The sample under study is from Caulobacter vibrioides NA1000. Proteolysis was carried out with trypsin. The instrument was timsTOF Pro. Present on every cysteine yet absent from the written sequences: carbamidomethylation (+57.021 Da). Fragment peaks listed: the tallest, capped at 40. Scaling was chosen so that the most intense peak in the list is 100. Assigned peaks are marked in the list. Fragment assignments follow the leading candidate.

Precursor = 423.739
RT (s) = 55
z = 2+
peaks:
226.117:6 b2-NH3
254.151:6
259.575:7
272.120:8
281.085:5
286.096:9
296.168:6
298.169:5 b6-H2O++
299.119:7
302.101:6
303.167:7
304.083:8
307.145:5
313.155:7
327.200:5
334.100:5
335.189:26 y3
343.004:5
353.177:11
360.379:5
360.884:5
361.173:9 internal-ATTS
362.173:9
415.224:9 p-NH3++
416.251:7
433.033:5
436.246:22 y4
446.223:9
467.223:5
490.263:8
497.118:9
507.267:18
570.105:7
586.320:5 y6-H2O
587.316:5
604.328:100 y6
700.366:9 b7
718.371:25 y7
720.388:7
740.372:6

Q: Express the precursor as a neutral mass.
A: Result 845.463 Da; calc: (m/z − 1.00728) × 2.

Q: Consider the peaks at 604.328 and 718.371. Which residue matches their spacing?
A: Subtraction gives 114.043, which matches the residue mass of asparagine (N) (114.043).

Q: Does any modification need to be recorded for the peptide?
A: No, none to report.

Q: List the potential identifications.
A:
1) KNPATTSK, probability 99%

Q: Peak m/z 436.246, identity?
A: Ion y4 is the peak at m/z 436.246: the last 4 residues (TTSK), charge 1+.

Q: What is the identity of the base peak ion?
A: Ion: y6. m/z: 604.328. Corresponds to the last 6 residues (PATTSK), charge 1+.

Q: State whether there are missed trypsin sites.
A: Uncut after K1; total 1.

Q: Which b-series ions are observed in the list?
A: b7.